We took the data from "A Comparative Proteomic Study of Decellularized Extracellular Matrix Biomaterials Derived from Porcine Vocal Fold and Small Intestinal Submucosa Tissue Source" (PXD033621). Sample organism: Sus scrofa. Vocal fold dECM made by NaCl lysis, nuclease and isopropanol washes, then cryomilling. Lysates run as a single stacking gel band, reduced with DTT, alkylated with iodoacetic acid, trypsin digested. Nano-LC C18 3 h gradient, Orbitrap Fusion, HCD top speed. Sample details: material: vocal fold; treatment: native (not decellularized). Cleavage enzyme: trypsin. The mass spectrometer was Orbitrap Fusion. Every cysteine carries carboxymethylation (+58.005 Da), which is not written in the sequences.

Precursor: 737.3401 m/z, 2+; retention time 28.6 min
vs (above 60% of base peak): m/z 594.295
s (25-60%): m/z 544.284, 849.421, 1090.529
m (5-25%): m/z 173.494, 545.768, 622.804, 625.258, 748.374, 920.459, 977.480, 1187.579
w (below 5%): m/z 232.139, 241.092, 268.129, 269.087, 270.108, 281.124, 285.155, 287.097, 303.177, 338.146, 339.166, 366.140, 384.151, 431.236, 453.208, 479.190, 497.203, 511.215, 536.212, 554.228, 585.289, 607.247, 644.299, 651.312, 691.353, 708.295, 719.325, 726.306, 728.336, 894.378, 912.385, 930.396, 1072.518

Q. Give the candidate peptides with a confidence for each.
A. GDGGPP[Oxidation]GATGFP[Oxidation]GAAGR, probability 90%

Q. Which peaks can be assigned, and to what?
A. 232.14 [y(2)]; 303.18 [y(3)]; 431.24 [y(5)]; 544.28 [y(6)]; 691.35 [y(7)]; 748.37 [y(8)]; 849.42 [y(9)]; 920.46 [y(10)]; 977.48 [y(11)]; 1090.53 [y(12)]; 545.77 [y(12)^2]; 1187.58 [y(13)]; 594.30 [y(13)^2]; 622.80 [y(14)^2]; 651.31 [y(15)^2]; 287.10 [b(4)]; 384.15 [b(5)]; 497.20 [b(6)]; 625.26 [b(8)]; 726.31 [b(9)]; 930.40 [b(11)]; 1072.52 [y(12)-18]; 585.29 [y(13)-18^2]; 269.09 [b(4)-18]; 366.14 [b(5)-18]; 479.19 [b(6)-18]; 536.21 [b(7)-18]; 607.25 [b(8)-18]; 708.30 [b(9)-18]; 912.39 [b(11)-18]; 728.34 [parent-18^2]; 268.13 [internal GPP[Oxidation]]; 339.17 [internal PP[Oxidation]GA]

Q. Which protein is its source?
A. Collagen type I alpha 2 chain (COL1A2, A0A8W4FM91), residues 780 to 796.